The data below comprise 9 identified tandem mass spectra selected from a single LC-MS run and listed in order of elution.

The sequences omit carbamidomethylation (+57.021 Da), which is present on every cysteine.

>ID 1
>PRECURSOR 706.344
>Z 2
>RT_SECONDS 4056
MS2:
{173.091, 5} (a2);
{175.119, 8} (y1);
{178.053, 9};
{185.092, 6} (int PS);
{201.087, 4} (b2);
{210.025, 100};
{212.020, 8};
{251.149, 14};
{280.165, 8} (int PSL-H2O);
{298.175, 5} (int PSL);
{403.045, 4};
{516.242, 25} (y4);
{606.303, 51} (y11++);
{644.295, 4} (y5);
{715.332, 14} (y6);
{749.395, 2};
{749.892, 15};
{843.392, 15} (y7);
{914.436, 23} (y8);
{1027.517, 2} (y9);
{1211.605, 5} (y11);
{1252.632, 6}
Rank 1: AEPSLAQAQPEDR - 99%
Formula: C58H94N18O23
Backbone bonds with an ion: 8 of 12

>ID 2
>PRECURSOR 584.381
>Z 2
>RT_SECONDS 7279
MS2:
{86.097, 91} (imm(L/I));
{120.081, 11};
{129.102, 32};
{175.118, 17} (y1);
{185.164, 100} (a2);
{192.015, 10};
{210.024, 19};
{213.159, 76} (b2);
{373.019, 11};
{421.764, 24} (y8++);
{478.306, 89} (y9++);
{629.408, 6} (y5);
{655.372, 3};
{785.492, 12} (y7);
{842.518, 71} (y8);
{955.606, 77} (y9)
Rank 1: LVIGGVNLVKR - 99%
Formula: C53H98N16O13
Backbone bonds with an ion: 5 of 10

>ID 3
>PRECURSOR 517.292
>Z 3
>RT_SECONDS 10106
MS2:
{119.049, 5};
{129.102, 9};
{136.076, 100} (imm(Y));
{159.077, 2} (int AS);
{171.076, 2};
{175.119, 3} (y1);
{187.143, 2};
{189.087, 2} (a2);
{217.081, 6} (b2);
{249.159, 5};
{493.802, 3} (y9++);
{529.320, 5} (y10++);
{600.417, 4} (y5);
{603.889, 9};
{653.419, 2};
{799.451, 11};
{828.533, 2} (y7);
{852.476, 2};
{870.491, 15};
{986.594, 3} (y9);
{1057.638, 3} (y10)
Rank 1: TDYLASADLALLKR - 90%
Formula: C69H116N18O22
Backbone bonds with an ion: 6 of 13

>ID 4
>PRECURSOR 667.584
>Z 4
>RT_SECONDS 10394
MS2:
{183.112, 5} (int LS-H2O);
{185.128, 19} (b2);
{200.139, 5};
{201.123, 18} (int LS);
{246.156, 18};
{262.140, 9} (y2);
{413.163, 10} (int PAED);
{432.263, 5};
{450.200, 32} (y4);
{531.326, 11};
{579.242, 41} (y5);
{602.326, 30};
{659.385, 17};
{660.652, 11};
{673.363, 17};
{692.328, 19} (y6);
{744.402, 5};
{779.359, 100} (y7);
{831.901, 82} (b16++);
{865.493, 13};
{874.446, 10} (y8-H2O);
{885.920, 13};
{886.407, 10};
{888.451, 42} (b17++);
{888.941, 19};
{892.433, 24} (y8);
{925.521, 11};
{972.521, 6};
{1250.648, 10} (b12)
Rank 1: AIATEEKLADAHPAEDLLSLEGMDK - 90%
Formula: C114H187N29O42S
Backbone bonds with an ion: 9 of 24

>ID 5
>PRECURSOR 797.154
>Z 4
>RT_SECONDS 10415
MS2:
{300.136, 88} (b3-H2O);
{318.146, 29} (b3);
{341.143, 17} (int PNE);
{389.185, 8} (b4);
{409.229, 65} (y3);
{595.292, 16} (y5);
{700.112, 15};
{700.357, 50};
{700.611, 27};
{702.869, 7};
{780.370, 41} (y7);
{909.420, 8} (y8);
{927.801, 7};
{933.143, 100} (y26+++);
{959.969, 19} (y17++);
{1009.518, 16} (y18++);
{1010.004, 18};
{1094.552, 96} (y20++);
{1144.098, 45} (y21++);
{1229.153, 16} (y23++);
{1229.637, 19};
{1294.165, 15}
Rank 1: VSMAPNEGLVGLVGTREEPLNLENAADHPR - 90%
Formula: C135H221N41O46S
Backbone bonds with an ion: 11 of 29

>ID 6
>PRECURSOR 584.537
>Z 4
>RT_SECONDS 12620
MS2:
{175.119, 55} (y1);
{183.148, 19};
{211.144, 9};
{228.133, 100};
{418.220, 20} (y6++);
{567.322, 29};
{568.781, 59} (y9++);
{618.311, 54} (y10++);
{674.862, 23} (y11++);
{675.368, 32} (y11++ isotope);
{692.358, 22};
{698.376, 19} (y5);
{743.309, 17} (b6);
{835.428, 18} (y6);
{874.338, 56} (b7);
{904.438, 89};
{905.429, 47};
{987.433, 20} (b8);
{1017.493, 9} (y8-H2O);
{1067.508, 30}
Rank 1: AEEHFEMLLVTAEHSWHLR - 90%
Formula: C105H155N29O30S
Backbone bonds with an ion: 8 of 18

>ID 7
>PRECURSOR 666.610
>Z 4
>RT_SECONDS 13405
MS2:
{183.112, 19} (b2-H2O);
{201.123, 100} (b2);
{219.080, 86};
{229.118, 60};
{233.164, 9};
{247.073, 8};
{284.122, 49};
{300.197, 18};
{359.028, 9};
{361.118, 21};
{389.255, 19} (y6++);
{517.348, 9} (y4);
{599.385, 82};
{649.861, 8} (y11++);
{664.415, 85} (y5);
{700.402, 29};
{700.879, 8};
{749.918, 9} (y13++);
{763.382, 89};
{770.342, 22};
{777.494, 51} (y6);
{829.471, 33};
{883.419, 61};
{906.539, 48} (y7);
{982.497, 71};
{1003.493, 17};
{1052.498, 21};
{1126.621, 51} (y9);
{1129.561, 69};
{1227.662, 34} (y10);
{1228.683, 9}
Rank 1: LSAQWEHTLVVTATGYEIFTLRK - 90%
Formula: C123H191N31O35
Backbone bonds with an ion: 9 of 22
Another precursor seems to contribute: DMGGLPDALFVIDVDHER, charge 3, m/z 666.99; its peaks: b2 247.07, b4 361.12, y6 770.34, y8 982.50, y9 1129.56

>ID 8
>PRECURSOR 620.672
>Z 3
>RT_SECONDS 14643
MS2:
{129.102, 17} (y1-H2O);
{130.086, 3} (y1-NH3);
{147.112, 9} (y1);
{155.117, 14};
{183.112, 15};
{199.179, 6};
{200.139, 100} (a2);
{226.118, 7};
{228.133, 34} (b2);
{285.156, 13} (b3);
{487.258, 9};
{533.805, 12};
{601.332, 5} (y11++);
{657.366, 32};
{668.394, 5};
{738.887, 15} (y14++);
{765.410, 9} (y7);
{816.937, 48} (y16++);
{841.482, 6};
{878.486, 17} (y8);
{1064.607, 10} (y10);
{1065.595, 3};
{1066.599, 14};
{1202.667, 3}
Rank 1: NLGVGFAHSVIAFEASLK - 99%
Formula: C86H134N22O24
Backbone bonds with an ion: 8 of 17

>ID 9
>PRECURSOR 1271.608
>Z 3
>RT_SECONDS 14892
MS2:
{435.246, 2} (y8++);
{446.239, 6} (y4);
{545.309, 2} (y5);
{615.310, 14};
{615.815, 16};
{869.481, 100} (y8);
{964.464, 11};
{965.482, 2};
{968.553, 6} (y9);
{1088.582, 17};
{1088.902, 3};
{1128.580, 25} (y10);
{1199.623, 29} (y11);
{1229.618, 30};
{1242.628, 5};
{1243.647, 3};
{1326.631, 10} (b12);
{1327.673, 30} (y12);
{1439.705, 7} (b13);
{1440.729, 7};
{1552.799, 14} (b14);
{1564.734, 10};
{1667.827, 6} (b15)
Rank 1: AISLHGLEDNFELLDQMSDEDIQACVPQVVEAAR - 90%
Formula: C162H258N44O58S2
Backbone bonds with an ion: 11 of 33

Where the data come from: Material from Pseudomonas putida KT2440 was analysed. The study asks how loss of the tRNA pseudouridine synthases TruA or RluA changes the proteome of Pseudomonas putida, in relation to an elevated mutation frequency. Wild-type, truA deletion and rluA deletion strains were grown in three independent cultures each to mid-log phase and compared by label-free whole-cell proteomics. The sample: strain: PaW85 (KT2440 isogenic); material: whole cells; genotype: rluA deletion; medium: M9 glucose + casamino acids; time: mid-log phase. Cleavage enzyme: trypsin. For these measurements the instrument was LTQ Orbitrap XL.